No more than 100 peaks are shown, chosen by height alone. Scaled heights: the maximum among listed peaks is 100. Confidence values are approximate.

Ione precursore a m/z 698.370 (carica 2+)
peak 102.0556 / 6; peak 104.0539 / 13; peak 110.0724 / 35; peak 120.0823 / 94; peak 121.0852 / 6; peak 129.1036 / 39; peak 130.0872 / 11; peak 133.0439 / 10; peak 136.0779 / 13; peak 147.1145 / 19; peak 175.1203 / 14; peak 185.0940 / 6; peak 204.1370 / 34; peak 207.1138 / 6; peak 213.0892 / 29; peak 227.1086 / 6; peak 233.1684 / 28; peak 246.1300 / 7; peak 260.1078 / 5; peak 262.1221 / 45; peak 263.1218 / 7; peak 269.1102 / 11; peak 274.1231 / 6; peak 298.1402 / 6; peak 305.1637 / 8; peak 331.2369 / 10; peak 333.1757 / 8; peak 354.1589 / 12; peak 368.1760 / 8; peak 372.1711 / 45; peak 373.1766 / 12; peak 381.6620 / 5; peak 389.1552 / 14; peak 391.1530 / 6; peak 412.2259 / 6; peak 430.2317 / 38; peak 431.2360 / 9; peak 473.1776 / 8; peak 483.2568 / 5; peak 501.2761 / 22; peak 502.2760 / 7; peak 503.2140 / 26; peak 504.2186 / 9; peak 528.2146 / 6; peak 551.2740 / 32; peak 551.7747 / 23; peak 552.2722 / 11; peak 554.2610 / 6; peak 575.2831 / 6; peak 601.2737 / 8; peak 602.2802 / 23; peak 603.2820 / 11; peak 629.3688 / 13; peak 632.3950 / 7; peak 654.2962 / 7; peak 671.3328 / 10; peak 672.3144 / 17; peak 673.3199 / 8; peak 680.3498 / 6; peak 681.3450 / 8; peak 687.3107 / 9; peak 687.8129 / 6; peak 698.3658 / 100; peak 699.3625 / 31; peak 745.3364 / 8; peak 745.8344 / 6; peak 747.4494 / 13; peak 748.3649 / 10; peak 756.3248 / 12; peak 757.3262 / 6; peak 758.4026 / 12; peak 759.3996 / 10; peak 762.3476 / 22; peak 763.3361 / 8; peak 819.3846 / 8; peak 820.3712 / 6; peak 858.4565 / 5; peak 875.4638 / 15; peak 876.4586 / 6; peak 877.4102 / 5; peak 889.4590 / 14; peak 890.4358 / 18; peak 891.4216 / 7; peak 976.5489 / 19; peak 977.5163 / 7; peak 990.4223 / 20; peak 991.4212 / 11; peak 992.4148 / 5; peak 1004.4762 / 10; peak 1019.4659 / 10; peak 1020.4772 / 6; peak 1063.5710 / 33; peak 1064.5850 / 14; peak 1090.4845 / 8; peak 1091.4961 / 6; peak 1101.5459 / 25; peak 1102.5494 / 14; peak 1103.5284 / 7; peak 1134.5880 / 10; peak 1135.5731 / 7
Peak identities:
147.1145 → y1
331.2369 → y3
632.3950 → y6
976.5489 → y9
1063.5710 → y10
262.1221 → b3
129.1036 → y1-H2O
130.0872 → y1-NH3
858.4565 → y8-NH3
698.3658 → p++
120.0823 → Imm-F
121.0852 → Imm-F 13C
Peptide candidates:
1. GGFASTQDTTVALK [99%]
Calculated monoisotopic mass: 1394.7042 Da
Matched intensity: 26%
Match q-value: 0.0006
Protein's organism: Homo sapiens
Observed mass: 1394.725 Da
Specificity: one end was not made by the enzyme

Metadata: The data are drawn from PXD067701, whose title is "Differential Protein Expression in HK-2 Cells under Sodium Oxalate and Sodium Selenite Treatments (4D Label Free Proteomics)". organism=Homo sapiens. Conditions of this sample: strain: HK-2; material: cells. Proteolysis: trypsin. Mass spectrometer: Q Exactive. Fragmentation method: HCD.